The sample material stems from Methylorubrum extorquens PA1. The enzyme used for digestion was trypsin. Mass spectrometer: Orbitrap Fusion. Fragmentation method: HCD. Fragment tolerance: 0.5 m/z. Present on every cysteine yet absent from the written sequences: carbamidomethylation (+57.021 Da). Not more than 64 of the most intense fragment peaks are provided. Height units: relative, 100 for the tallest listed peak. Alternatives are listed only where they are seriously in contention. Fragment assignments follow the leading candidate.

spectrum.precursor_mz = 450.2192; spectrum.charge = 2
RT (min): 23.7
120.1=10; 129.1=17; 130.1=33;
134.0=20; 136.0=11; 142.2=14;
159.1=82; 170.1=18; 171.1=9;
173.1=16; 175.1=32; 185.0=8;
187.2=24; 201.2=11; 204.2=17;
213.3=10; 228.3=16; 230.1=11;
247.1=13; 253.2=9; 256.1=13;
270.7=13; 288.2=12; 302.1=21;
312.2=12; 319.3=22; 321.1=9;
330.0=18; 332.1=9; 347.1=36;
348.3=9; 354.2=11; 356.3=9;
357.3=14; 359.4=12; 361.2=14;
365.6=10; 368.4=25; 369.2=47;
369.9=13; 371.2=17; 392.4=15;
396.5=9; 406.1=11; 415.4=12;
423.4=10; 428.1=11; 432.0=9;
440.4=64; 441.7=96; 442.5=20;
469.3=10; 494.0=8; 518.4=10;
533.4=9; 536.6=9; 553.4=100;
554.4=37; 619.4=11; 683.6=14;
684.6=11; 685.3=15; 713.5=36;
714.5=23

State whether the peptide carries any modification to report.
No, there is none to report.

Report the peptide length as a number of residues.
Length: 7 residues.

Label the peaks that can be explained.
175.1 is y1, 312.2 is y2, 369.2 is y3, 440.4 is y4, 553.4 is y5, 713.5 is y6, 347.1 is b2, 441.7 is p-H2O++, 554.4 is y5 isotope

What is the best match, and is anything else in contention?
* WCLAGHR, firm